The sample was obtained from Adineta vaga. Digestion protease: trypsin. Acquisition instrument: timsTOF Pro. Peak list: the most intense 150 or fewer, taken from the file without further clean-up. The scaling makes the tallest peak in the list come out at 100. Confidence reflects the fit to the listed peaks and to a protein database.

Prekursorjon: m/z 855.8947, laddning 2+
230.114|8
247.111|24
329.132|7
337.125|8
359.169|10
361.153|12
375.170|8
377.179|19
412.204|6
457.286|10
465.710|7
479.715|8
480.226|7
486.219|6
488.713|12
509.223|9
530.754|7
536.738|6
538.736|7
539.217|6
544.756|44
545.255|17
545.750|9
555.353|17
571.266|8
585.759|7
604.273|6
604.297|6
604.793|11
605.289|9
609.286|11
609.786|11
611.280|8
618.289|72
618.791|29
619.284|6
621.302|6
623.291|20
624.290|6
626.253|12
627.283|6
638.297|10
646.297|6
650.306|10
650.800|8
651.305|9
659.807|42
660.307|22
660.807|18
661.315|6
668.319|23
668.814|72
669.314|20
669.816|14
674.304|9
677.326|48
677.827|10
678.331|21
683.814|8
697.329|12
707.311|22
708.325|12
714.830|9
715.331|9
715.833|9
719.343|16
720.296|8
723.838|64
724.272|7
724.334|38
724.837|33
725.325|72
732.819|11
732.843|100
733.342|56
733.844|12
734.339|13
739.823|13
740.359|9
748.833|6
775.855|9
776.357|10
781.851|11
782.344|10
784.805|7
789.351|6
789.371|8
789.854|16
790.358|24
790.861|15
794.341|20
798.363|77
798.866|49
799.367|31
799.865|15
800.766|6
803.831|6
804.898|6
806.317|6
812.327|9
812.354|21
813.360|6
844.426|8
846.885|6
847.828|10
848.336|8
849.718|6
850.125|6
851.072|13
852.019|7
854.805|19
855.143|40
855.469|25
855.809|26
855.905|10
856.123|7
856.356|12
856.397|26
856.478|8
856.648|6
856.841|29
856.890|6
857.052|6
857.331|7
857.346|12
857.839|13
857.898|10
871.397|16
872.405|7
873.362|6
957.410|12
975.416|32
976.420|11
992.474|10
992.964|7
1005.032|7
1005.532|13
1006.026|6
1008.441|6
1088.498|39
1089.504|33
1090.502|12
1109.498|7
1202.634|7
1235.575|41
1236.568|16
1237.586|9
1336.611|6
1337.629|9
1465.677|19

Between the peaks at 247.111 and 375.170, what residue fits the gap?
Gap 128.059: glutamine (Q), residue mass 128.059.

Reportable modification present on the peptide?
Negative.

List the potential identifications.
THNGESVSYLFTQMP - near certain

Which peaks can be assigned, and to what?
230.114 → internal TQ
247.111 → y2+
361.153 → internal TQM
375.170 → y3+
539.217 → b5+
544.756 → b10++
545.255 → b10++ M+1
609.286 → b11-H2O++
609.786 → b11-H2O++ M+1
618.289 → b11++
618.791 → b11++ M+1
623.291 → y5+
624.290 → y5+ M+1
626.253 → b6+
659.807 → b12-H2O++
660.307 → b12-H2O++ M+1
660.807 → b12-H2O++ M+2
668.814 → b12++
669.314 → b12++ M+1
669.816 → b12++ M+2
697.329 → a7+
707.311 → b7-H2O+
719.343 → y6-NH3+
723.838 → b13-H2O++
724.334 → b13-H2O++ M+1
724.837 → b13-H2O++ M+2
725.325 → b7+
732.843 → b13++
733.342 → b13++ M+1
733.844 → b13++ M+2
734.339 → b13++ M+3
789.351 → b14-H2O++
789.854 → b14-NH3++
790.358 → b14-NH3++ M+1
790.861 → b14-NH3++ M+2
794.341 → b8-H2O+
798.363 → b14++
798.866 → b14++ M+1
799.367 → b14++ M+2
799.865 → b14++ M+3
812.354 → b8+
813.360 → b8+ M+1
846.885 → prec-H2O++
957.410 → b9-H2O+
975.416 → b9+
976.420 → b9+ M+1
1088.498 → b10+
1089.504 → b10+ M+1
1090.502 → b10+ M+2
1235.575 → b11+
1236.568 → b11+ M+1
1336.611 → b12+

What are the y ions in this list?
y2, y3 and y5.

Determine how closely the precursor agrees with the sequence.
The m/z should be 855.8932 in theory, so the error is +1.7 ppm.

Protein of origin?
ribose-phosphate diphosphokinase (XAT740_LOCUS40127, A0A815TW32, Adineta ricciae), residues 389 to 403 (other genes whose proteins hold it: 9).